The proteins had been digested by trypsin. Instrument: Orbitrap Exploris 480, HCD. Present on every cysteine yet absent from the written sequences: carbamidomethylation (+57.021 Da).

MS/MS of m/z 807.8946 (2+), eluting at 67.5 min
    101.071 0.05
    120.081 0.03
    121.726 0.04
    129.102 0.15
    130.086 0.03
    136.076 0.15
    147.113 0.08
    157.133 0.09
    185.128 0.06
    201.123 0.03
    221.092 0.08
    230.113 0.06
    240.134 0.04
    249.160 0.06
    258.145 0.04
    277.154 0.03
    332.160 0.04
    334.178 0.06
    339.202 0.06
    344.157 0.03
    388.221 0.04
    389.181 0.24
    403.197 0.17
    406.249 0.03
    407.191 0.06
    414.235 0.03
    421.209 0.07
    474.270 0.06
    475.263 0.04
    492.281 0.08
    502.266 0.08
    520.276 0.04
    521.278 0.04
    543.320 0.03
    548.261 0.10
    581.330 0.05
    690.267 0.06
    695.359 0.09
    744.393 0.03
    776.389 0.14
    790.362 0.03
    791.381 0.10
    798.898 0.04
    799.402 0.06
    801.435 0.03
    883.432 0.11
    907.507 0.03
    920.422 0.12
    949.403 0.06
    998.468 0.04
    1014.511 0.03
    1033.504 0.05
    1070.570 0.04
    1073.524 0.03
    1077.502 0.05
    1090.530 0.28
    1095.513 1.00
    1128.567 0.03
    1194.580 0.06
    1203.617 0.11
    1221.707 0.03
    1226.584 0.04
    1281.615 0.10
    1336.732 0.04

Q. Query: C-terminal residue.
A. Lysine (K).

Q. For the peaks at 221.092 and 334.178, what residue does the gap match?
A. The spacing comes out at 113.086. That corresponds to leucine or isoleucine (L/I), residue mass 113.084.

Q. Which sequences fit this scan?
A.
* YGISVPDGSAFDMKK - 99%

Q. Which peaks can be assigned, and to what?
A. Imm-F = 120.081, y1-H2O = 129.102, y1-NH3 = 130.086, Imm-Y = 136.076, y1 = 147.113, int IS = 201.123, b2 = 221.092, int GIS-H2O = 240.134, int GIS = 258.145, b3 = 334.178, b4-H2O = 403.197, y3 = 406.249, b4 = 421.209, a5 = 492.281, b5-H2O = 502.266, b5 = 520.276, y4 = 521.278, y10²⁺ = 548.261, prec-H2O²⁺ = 798.898, prec-H2O²⁺+i = 799.402, y8 = 883.432, y9 = 998.468, y10-H2O = 1077.502, y10 = 1095.513, y11 = 1194.580, y12 = 1281.615

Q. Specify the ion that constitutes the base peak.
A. m/z 1095.513 is due to y10, that is, the last 10 residues (PDGSAFDMKK), charge 1+.

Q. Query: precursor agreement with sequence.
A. With a calculated m/z of 807.8952, the error comes to -0.8 ppm.